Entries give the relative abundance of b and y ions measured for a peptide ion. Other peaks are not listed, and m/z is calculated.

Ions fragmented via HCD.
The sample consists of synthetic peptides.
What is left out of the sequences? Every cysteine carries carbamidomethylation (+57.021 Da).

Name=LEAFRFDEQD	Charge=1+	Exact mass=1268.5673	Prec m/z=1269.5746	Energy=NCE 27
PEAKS
617.341 (7) (b5)
764.409 (8) (b6)
879.436 (100) (b7)
1008.479 (54) (b8)
1027.448 (60) (y8)
1136.537 (58) (b9)

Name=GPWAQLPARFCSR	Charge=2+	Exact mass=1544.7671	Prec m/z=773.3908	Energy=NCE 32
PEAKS
155.081 (50) (b2)
175.119 (88) (y1)
341.161 (100) (b3)
412.198 (80) (b4)
447.224 (21) (y7 2+)
540.257 (61) (b5)
569.250 (15) (y4)
603.314 (20) (y10 2+)
653.341 (51) (b6)
696.354 (18) (y11 2+)
893.441 (63) (y7)
977.532 (15) (b9)
1371.663 (18) (b12)

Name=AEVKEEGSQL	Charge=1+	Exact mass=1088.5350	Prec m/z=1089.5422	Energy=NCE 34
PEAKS
201.087 (73) (b2)
260.160 (17) (y2)
300.155 (29) (b3)
428.250 (19) (b4)
557.293 (100) (b5)
662.299 (16) (y6)
686.336 (53) (b6)
743.357 (24) (b7)
790.394 (46) (y7)
830.389 (20) (b8)
889.463 (39) (y8)
958.448 (18) (b9)